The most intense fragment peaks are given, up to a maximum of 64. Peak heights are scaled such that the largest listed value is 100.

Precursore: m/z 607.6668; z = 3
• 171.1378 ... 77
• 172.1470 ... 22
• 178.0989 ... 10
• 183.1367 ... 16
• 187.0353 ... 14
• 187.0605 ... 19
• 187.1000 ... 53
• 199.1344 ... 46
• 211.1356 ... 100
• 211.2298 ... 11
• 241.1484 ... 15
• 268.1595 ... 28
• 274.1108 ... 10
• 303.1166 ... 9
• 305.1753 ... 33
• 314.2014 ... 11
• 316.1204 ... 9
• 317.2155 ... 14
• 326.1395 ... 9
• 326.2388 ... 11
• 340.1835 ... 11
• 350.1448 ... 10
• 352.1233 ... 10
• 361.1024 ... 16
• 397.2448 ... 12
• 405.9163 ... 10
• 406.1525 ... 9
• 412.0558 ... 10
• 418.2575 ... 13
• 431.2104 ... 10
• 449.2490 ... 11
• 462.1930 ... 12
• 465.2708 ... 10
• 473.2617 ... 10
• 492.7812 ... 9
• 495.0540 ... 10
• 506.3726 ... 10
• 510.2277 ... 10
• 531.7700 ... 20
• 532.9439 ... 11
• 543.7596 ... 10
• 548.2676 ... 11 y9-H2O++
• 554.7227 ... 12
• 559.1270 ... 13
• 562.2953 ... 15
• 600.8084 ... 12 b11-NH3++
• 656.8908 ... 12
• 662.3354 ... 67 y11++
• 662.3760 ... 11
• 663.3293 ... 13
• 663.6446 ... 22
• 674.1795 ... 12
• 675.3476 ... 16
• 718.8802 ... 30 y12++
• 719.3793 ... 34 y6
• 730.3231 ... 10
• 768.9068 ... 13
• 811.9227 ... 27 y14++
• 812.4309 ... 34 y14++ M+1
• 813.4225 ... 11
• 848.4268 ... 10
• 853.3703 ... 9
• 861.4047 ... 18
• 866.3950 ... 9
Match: VVSVLPIEHQDWLTGK
Confidence in the match: fairly confident
Elemental formula: C84H133N21O24; Theoretical neutral mass: 1819.9832 Da; Bonds covered: 4 of 15; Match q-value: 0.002; Precursor neutral mass: 1819.979 Da; Residues whose order the peaks leave open: S3-V4, P6-Q10, D11-K16

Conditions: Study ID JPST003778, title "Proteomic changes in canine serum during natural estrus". Recorded for this sample: organism: Canis lupus familiaris; material: serum. Digested with trypsin.